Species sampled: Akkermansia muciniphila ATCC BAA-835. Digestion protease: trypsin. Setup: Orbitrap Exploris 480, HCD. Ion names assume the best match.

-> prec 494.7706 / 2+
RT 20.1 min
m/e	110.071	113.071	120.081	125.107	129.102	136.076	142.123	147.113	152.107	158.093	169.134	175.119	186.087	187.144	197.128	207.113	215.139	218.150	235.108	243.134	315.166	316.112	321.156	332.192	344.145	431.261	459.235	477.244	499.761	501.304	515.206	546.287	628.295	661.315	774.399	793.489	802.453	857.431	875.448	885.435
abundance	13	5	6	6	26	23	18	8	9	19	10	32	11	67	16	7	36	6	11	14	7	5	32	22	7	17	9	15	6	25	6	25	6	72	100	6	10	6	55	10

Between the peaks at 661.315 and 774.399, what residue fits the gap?
Observed difference: 113.084. Matching residue: leucine or isoleucine (L/I). Residue mass: 113.084.

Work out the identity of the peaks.
  147.113 y1 +K
  218.150 y2 +A
  332.192 y3 +N
  431.261 y4 +V
  546.287 y5 +D
  661.315 y6 +D
  774.399 y7 +L
  875.448 y8 +T
  215.139 b2 +LT
  129.102 y1-H2O
  315.166 y3-NH3
  857.431 y8-H2O
  197.128 b2-H2O
  187.144 a2
  158.093 internal NA-CO
  186.087 internal NA
  344.145 internal LDD

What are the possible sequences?
LTLDDVNAK [0.99]

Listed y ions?
y1, y2, y3, y4, y5, y6, y7 and y8.

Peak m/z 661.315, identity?
m/z 661.315 is identified as y6, representing the last 6 residues (DDVNAK), charge 1+.